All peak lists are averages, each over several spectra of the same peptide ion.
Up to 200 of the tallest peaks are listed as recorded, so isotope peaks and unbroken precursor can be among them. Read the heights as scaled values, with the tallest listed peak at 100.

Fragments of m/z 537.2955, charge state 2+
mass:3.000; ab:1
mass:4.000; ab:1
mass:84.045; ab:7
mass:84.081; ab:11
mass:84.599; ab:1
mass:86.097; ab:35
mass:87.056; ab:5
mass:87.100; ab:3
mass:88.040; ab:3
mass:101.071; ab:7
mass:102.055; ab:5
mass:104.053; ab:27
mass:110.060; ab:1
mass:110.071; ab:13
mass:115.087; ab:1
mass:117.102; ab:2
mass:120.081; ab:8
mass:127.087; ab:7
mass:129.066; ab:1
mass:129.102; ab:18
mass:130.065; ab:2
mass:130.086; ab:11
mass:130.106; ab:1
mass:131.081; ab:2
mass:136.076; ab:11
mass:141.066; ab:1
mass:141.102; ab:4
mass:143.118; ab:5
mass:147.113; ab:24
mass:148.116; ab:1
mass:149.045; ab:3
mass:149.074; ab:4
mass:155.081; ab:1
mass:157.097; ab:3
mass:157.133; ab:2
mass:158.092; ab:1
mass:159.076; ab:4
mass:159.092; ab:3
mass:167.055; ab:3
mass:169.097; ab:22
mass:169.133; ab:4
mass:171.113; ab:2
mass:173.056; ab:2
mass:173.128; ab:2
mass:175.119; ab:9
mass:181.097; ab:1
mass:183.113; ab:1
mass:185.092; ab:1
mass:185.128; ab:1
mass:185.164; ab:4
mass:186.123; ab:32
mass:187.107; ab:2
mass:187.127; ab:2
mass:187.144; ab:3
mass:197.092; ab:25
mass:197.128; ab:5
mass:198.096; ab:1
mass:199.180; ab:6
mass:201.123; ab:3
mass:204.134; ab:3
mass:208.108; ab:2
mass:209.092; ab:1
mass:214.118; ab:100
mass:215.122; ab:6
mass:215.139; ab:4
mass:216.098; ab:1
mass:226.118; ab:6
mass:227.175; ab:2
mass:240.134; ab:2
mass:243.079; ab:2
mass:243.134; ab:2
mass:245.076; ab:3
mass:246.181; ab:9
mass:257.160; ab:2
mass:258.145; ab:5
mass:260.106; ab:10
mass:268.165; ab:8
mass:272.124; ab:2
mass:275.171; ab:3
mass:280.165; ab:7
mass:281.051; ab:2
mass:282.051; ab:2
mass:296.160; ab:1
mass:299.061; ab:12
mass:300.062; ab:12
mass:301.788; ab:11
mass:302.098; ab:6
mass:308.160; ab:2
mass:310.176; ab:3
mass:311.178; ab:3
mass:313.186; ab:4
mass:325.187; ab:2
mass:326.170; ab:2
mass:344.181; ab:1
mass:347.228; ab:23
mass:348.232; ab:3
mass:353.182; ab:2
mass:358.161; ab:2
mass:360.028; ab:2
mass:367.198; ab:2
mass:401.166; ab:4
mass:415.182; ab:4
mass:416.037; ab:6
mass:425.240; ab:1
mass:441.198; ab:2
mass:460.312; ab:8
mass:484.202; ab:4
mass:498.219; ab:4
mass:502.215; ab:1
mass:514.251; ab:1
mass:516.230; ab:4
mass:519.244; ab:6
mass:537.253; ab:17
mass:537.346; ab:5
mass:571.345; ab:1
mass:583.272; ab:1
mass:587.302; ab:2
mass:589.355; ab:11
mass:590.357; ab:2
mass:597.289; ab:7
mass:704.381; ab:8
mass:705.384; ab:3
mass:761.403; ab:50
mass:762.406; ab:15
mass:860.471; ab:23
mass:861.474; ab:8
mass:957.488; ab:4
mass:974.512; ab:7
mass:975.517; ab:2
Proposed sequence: VNVGDEITVK
Match confidence: confident
PTMs: none
Molecular formula: C46H80N12O17
Theoretical neutral mass: 1072.5764 Da
Share of listed intensity explained: 61%
Protein: Small ribosomal subunit protein bS1 (rpsA, P0AG67)
Residues whose order the peaks leave open: none
Peak assignments:
b2: 214.118
y7: 761.403
L/I immonium: 86.097
a2: 186.123
b2-NH3: 197.092
y1: 147.113
y8: 860.471
y3: 347.228
y1-H2O: 129.102
y7 isotope: 762.406
K-NH3 immonium: 84.081
y1-NH3: 130.086
y5: 589.355
y2: 246.181
y6: 704.381
y8 isotope: 861.474
y4: 460.312
E-H2O immonium: 84.045
y9: 974.512
b2 isotope: 215.122
internal GDE: 302.098
E immonium: 102.055
N immonium: 87.056
internal IT-H2O: 197.128
y9-NH3: 957.488
b3: 313.186
internal VGDE: 401.166
internal GDEI: 415.182
internal IT: 215.139
D immonium: 88.040
internal TV: 201.123
internal DE: 245.076
internal VG: 157.097
y6 isotope: 705.384
L/I immonium isotope: 87.100
internal IT-CO: 187.144
y3 isotope: 348.232
internal TV-CO: 173.128
y9 isotope: 975.517
b4-NH3: 353.182
y5 isotope: 590.357
internal EI: 243.134
internal VGD: 272.124
a2 isotope: 187.127
internal DEI: 358.161
internal GD: 173.056
y5-H2O: 571.345
b3-NH3: 296.160
internal TV-H2O: 183.113
b2-NH3 isotope: 198.096
y1 isotope: 148.116
y1-H2O isotope: 130.106
y6-NH3++: 344.181

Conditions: The sample material stems from Escherichia coli. Fragmentation | HCD.